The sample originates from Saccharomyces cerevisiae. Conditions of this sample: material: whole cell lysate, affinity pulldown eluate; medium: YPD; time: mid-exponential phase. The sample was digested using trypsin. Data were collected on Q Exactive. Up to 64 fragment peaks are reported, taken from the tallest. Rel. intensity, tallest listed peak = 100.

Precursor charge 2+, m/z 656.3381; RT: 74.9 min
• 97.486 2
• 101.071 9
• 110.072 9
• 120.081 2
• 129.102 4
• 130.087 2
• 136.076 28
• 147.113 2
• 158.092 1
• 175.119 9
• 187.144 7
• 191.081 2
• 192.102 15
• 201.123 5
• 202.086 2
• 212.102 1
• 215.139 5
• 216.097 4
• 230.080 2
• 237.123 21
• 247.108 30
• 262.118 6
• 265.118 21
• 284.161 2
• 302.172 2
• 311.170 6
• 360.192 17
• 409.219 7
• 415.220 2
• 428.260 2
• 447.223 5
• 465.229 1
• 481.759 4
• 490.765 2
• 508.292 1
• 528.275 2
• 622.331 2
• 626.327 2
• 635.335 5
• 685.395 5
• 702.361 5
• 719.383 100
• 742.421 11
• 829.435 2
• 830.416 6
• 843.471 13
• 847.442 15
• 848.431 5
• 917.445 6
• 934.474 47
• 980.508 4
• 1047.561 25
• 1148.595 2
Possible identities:
1. YTLSQPNVYAR	high
Mods: none
Molecular formula: C59H90N16O18
Calculated mass: 1310.6619 Da
Error: -0.2 ppm
Bond coverage: 9 of 10
From protein: Oxysterol-binding protein homolog 7 (OSH7, P38755)
Taxon: Saccharomyces cerevisiae
Stretches of unproven order: Y9-A10
Annotated peaks:
719.38 y6
934.47 y8
247.11 b2-H2O
136.08 imm Y
1047.56 y9
237.12 a2
265.12 b2
360.19 y6^2
847.44 y7
175.12 y1
101.07 imm Q
409.22 y3
187.14 int(TL-CO)
311.17 int(PNV)
917.45 y8-NH3
830.42 y7-NH3
215.14 int(TL)
201.12 int(LS)
702.36 y6-NH3
447.22 b4-H2O
216.10 int(SQ)
1148.60 y10
622.33 y5
284.16 int(TLS-H2O)
302.17 int(TLS)
212.10 int(PN)
508.29 y4
465.23 b4
158.09 y1-NH3